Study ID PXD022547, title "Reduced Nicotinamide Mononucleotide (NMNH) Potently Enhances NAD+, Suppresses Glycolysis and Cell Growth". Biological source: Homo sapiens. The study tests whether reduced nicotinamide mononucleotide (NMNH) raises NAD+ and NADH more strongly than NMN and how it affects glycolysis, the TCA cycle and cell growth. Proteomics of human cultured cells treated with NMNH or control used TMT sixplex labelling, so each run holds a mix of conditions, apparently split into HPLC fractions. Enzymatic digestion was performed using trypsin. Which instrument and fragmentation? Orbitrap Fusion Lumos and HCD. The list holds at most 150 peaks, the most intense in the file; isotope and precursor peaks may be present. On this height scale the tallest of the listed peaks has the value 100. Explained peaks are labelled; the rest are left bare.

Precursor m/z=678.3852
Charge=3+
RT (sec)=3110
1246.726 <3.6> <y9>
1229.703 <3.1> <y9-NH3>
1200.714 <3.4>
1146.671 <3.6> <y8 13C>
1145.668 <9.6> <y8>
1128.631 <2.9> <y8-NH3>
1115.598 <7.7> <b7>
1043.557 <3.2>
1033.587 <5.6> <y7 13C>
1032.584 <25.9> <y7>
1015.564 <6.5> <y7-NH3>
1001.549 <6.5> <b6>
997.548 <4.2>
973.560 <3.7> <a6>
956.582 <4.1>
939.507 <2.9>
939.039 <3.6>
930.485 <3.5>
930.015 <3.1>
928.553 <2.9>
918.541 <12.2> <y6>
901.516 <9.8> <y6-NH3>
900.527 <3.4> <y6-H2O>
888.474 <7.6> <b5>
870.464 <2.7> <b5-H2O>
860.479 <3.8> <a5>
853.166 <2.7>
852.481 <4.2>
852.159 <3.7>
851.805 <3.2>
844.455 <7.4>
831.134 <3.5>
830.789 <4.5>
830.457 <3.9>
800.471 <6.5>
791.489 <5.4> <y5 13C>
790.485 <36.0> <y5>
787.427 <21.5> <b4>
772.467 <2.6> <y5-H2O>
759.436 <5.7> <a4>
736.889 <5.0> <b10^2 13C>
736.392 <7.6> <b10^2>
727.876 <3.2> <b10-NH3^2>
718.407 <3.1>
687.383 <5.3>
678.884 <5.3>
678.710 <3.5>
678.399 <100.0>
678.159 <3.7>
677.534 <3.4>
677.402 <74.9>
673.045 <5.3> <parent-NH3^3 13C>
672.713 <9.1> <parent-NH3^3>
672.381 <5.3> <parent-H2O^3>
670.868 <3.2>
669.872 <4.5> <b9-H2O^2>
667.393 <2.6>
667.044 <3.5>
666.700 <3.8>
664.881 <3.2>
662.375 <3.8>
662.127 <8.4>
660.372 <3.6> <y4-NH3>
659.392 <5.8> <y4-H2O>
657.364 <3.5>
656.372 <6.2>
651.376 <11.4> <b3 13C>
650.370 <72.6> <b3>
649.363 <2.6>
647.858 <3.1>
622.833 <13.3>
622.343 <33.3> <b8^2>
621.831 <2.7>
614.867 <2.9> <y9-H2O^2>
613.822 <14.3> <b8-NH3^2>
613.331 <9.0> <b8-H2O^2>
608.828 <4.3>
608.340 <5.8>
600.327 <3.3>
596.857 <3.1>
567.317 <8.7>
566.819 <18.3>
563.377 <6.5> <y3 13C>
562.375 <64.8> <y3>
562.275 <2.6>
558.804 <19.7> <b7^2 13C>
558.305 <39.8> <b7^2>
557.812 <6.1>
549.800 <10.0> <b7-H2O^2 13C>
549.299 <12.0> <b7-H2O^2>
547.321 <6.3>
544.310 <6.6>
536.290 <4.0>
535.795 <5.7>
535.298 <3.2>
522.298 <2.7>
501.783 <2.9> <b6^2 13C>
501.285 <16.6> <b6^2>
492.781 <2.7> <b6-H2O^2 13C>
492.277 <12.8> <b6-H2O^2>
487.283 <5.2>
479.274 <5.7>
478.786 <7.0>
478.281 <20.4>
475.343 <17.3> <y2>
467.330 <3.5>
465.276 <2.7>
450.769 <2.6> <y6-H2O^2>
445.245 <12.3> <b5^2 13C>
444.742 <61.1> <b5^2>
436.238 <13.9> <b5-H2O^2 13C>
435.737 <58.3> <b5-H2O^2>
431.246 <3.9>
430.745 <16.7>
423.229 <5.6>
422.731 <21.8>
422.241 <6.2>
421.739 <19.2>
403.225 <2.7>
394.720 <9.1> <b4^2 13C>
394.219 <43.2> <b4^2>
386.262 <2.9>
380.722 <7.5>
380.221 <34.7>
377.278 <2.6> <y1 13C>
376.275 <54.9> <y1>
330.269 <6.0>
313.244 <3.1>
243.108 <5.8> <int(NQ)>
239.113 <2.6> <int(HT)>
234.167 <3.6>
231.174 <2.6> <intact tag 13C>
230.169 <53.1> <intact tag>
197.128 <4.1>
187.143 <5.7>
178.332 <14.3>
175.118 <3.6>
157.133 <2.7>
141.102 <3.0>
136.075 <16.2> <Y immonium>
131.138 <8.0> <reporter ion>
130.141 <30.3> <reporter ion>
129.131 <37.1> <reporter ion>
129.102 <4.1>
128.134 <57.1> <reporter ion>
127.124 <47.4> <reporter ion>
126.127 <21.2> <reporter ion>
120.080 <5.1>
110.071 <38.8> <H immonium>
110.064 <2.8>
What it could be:
1) [TMT6plex]-GYK[Lactyl]HTLNQIDSVK[TMT6plex] (prob. 0.75)
Observed mass: 2032.134 Da